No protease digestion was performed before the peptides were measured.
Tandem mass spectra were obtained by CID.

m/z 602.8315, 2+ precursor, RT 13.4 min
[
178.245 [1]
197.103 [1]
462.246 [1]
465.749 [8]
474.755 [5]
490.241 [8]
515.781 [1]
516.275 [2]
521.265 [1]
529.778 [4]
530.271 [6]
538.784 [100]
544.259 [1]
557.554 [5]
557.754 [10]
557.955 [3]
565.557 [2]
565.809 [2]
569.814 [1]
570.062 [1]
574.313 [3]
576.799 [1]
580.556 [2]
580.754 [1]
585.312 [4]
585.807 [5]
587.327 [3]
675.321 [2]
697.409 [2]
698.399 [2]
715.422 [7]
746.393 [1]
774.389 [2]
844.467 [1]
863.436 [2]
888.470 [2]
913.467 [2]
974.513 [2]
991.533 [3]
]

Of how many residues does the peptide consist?
The peptide is 10 residues long.

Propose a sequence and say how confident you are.
GRFEGQVRQK - very high

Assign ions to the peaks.
197.103	b2-NH3+
462.246	a4+
465.749	b8++
490.241	b4+
521.265	b9-NH3++
529.778	b9++
565.809	y9-NH3++
675.321	b6+
698.399	y6-NH3+
715.422	y6+
746.393	a7+
774.389	b7+
844.467	y7+
913.467	b8-NH3+
974.513	y8-NH3+
991.533	y8+

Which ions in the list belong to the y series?
y6, y7 and y8.

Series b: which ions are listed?
b4, b6, b7, b8 and b9.